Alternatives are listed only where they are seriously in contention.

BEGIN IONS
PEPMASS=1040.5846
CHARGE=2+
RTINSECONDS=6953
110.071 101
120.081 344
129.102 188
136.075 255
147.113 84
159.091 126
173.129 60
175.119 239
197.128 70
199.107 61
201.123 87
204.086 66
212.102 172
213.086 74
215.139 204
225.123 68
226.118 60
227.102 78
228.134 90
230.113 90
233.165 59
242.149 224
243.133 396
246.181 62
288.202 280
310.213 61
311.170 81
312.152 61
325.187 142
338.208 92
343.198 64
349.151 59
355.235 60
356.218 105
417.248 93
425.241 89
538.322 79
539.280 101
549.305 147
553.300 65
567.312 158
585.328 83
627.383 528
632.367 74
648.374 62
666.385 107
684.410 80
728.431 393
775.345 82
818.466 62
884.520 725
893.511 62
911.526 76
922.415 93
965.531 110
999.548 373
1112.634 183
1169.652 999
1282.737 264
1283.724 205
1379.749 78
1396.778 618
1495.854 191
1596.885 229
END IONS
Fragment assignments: {"internal TV-CO": 173.13, "y1+": 175.12, "internal TP": 199.11, "internal TV": 201.12, "internal QT-H2O": 212.10, "a2+": 215.14, "b2-H2O+": 225.12, "internal NL": 228.13, "internal QT": 230.11, "internal IQ": 242.15, "b2+": 243.13, "y2+": 288.20, "internal IQT-H2O": 325.19, "b3-H2O+": 338.21, "internal IQT": 343.20, "internal LIQ": 355.24, "b3+": 356.22, "y3+": 417.25, "b5-H2O+": 567.31, "b5+": 585.33, "y5+": 627.38, "b6-H2O+": 666.39, "y6+": 728.43, "y8+": 884.52, "b8-H2O+": 893.51, "b8+": 911.53, "y9+": 999.55, "y10+": 1112.63, "y11+": 1169.65, "y12+": 1282.74, "y13-NH3+": 1379.75, "y13+": 1396.78, "y14+": 1495.85, "y15+": 1596.89}
Ranking:
1. ELIQTVNLGLDGVTPLEIR | almost certain
Modified residues: none; Chemical formula: C92H158N24O30; Matched intensity: 71%; Backbone bonds with an ion: 15 of 18; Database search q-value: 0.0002; From protein: Uncharacterized protein (GEV33_010743, A0A8J6L5V1); Residues the ladder does not order: E1-L2, G12-V13, P15-L16

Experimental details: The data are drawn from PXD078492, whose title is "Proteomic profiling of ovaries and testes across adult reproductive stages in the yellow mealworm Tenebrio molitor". Organism: Tenebrio molitor. Sample conditions: material: ovary; time: 1 days post-eclosion. The proteins were cleaved with trypsin. The peptide ions were fragmented by HCD; the mass spectrometer was Q Exactive HF.